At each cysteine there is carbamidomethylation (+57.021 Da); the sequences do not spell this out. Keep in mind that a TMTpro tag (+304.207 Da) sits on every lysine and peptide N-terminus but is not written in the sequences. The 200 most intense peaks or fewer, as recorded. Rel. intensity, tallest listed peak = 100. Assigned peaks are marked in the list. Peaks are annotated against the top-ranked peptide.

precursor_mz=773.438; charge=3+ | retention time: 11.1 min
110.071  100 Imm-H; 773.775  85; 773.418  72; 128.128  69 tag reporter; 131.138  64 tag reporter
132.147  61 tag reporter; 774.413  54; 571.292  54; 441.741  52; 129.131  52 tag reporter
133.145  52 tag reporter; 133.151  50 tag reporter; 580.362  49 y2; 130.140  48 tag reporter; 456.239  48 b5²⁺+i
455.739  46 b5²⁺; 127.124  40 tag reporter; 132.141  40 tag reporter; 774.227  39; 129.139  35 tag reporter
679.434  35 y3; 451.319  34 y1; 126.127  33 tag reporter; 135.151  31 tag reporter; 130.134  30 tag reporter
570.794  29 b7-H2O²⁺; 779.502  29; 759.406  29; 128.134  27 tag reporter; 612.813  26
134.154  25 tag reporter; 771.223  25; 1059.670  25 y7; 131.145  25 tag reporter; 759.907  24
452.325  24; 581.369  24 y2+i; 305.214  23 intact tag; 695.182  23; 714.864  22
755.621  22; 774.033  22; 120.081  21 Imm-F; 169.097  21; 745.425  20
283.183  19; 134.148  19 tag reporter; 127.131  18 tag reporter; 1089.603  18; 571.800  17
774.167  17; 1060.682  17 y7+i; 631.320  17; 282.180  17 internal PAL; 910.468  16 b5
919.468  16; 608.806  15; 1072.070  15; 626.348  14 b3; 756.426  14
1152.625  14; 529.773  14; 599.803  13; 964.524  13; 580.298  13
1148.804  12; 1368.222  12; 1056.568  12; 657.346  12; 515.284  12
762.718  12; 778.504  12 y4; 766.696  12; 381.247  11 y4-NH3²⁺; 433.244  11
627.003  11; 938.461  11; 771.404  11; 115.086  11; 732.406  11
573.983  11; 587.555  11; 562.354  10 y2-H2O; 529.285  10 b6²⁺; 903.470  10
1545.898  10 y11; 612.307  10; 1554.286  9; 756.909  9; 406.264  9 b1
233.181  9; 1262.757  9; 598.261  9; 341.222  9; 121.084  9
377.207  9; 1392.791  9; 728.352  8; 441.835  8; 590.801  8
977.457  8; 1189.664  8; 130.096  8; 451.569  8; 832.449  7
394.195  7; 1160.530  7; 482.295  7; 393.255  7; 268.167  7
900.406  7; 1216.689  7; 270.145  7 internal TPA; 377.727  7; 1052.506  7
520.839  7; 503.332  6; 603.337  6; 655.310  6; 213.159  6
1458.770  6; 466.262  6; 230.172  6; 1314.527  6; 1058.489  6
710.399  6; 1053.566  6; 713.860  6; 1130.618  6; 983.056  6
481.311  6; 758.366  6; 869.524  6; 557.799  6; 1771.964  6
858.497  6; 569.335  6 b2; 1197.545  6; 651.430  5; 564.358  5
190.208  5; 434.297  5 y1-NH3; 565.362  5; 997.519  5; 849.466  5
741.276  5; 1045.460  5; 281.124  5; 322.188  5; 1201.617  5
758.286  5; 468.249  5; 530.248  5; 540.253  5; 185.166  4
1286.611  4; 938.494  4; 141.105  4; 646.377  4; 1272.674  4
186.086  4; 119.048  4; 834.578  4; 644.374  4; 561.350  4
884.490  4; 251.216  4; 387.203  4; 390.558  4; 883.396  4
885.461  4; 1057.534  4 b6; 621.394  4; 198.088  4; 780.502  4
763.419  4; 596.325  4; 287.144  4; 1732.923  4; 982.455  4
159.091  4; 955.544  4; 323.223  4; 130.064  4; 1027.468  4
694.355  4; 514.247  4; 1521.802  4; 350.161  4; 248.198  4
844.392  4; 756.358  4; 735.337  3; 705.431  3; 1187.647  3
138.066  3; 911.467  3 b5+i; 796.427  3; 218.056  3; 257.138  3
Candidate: TYGFHFTTPALVVEK
Probability: 0.99
Mods: only the fixed ones
Chemical formula: C98[13C]14H170N20[15N]4O28
Explained intensity: 44%
Bonds covered: 11 of 14
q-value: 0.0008
Protein's organism: Homo sapiens
Observed mass: 2317.292 Da

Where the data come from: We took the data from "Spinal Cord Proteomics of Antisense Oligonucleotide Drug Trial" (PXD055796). organism=Homo sapiens. The sample: run type: fraction series; material: spinal cord tissue; extract: high-pH reversed-phase peptide fraction; fraction: 24. Digestion protease: trypsin. The instrument was Orbitrap Astral, and the fragmentation method was HCD.